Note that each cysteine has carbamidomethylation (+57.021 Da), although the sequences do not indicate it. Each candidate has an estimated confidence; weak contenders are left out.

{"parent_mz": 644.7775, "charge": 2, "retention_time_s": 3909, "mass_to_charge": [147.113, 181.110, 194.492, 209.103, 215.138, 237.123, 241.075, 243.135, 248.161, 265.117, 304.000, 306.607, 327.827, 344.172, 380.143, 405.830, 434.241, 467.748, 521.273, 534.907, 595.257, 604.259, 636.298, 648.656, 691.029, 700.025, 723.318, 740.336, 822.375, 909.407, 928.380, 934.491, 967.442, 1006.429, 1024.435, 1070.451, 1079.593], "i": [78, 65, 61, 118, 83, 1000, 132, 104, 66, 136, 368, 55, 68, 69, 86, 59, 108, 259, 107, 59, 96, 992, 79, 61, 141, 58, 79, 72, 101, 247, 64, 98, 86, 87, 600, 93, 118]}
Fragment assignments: 147.113 y_1 +K, 248.161 y_2 +T, 434.241 y_3 +W, 521.273 y_4 +S, 636.298 y_5 +D, 822.375 y_6 +W, 909.407 y_7 +S, 1024.435 y_8 +D, 265.117 b_2 +TY, 380.143 b_3 +D, 1006.429 y_8-H2O, 237.123 a_2
Shortlist:
1) TYDSWDSWTK: 99%
Modifications: none | Calculated mass: 1287.5408 Da | Precursor error: -0.3 ppm | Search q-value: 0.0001 | Species: Danio rerio | Measured neutral mass: 1287.540 Da | Residues the ladder does not order: T1-Y2

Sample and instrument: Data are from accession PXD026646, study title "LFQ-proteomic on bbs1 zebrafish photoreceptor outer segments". The sample under study is from Danio rerio. The sample: material: photoreceptor outer segments (retina); genotype: bbs1 knockout; time: adult, 5 months; extract: sucrose gradient enriched outer segments. Cleavage enzyme: trypsin. Spectra were acquired by HCD fragmentation; the instrument was Q Exactive HF.